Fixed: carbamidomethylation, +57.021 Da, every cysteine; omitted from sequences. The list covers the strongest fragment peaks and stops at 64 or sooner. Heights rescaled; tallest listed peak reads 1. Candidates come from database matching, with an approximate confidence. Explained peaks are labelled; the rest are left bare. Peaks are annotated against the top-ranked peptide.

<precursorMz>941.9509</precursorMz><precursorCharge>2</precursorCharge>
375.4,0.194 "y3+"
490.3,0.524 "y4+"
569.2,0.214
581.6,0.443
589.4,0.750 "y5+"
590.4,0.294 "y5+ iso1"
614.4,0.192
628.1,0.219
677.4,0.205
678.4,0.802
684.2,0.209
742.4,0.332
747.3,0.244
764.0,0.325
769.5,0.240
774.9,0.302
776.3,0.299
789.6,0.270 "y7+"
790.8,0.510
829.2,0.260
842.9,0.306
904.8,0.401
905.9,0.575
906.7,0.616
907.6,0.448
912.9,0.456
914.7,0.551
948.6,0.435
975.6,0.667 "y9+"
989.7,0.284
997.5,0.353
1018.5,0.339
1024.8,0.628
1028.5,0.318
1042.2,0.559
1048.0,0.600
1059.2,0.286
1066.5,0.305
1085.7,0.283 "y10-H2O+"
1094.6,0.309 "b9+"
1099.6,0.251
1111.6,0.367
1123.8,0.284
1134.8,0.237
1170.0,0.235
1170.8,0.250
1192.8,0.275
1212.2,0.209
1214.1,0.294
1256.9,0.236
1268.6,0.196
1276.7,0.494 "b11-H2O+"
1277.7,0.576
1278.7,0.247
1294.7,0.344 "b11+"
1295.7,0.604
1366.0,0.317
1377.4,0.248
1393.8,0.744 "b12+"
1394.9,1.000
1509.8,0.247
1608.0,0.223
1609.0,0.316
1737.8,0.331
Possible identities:
1. [Acetyl]-MLAYCVQDATVVDVEK (prob. 90%)
Mods: acetylation on the N-terminus
Chemical formula: C81H131N19O28S2
Calculated mass: 1881.8852 Da
Precursor error: +1.1 ppm
Matched intensity: 20%
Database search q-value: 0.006
Source protein: SH3 and PX domain-containing protein 2A (SH3PXD2A, Q5TCZ1)
Species: Homo sapiens
Precursor neutral mass: 1881.887 Da
Residues the ladder does not order: M1-Q7, D8-A9, T10-V11, V14-K16

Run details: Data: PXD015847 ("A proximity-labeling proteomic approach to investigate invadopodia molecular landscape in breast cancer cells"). Origin (species): Homo sapiens. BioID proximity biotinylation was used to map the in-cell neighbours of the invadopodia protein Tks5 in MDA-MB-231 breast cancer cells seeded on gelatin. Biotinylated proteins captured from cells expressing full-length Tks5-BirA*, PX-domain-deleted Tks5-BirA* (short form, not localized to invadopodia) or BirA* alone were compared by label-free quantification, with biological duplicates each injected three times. Protein digestion was performed with trypsin. Acquired on LTQ Orbitrap Velos. Fragment m/z values are accurate only to about 0.5.